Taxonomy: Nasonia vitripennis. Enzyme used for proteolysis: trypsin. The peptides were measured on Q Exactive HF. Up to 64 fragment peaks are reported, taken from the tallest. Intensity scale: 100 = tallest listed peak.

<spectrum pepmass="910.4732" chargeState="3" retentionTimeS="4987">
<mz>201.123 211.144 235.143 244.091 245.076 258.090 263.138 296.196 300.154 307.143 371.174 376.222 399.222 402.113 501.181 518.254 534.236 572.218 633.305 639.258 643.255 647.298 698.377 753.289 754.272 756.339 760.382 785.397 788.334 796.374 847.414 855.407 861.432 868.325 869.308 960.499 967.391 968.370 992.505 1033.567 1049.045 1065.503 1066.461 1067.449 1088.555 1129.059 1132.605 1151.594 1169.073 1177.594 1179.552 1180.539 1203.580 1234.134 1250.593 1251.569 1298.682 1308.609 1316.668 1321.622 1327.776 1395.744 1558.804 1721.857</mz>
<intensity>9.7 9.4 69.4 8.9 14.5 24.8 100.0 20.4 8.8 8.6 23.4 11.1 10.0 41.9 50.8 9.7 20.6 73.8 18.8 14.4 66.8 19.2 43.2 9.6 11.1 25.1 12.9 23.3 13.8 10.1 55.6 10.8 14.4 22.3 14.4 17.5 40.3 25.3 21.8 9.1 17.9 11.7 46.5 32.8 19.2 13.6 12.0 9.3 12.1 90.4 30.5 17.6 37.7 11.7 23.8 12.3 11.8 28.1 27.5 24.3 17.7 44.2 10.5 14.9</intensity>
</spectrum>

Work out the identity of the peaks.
{"y4": 518.254, "y5 +E": 647.298, "y6 +I": 760.382, "y7 +S": 847.414, "y8 +I": 960.499, "y9 +Q": 1088.555, "y10 +D": 1203.580, "y11 +I": 1316.668, "y13 +NK": 1558.804, "y14 +Y": 1721.857, "y14^2+": 861.432, "y16^2+ +YV": 992.505, "y17^2+ +L": 1049.045, "y18^2+ +C(cam)": 1129.059, "y19^2+ +P": 1177.594, "y19^3+": 785.397, "y20^2+ +L": 1234.134, "b2 +VY": 263.138, "b3 +L": 376.222, "b5 +PC(cam)": 633.305, "y19-NH3^2+": 1169.073, "a2": 235.143, "internal LPC(cam)": 371.174, "internal YLPC(cam)": 534.236}

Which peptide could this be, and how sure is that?
  VYLPC(cam)LYVYNKIDQISIEEVDR (90%)